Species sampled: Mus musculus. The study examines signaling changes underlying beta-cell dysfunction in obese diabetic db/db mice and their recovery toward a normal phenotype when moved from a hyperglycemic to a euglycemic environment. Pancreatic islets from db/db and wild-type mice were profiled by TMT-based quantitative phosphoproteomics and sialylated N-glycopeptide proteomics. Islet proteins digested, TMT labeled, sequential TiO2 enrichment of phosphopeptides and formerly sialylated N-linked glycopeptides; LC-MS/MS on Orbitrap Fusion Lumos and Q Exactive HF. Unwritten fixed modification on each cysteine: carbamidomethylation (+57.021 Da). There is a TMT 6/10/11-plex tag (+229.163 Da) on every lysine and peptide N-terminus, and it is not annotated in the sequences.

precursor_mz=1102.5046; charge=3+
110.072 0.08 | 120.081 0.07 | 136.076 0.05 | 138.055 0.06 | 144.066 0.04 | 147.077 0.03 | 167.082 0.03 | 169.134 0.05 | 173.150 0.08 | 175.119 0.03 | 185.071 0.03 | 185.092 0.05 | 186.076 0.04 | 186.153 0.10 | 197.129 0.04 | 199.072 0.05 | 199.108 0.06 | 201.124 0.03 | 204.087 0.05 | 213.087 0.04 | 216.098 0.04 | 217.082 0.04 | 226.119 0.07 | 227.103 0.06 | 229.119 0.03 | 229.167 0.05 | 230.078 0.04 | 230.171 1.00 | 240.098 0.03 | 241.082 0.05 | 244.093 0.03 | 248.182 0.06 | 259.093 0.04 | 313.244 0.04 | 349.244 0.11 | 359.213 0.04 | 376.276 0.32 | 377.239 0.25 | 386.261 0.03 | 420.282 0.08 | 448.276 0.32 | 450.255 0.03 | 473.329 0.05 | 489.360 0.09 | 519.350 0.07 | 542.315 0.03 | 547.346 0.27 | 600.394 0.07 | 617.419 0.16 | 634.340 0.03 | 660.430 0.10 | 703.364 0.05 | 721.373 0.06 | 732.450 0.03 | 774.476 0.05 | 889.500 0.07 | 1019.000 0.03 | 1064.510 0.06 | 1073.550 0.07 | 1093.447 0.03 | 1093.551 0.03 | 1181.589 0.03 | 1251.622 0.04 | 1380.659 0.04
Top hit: FAVLNDS[Phospho]DKS[Phospho]DDEASSCNDQLK
Conf.: highly likely
PTMs: phosphorylation on S7 and phosphorylation on S10
Theoretical neutral mass: 3304.4816 Da
Precursor mass error: +3.1 ppm
Intensity explained: 64%
From protein: Interferon-induced helicase C domain-containing protein 1 (Ifih1, Q8R5F7)
Taxon: Mus musculus
Measured neutral mass: 3304.492 Da
Matched peaks: immonium F (120.081); internal DQ-CO (216.098); internal ND (230.078); whole tag (230.171); internal DQ (244.093); a1 (349.244); y1 (376.276); b1 (377.239); a2 (420.282); b2 (448.276); y2 (489.360); a3 (519.350); b3 (547.346); y3-NH3 (600.394); y3 (617.419); b4 (660.430); y4 (732.450); b5 (774.476); b6 (889.500); y14-H3PO4 2+ (1019.000); b8-H3PO4 (1073.550); y7 (1093.551); y9 (1251.622); y10 (1380.659)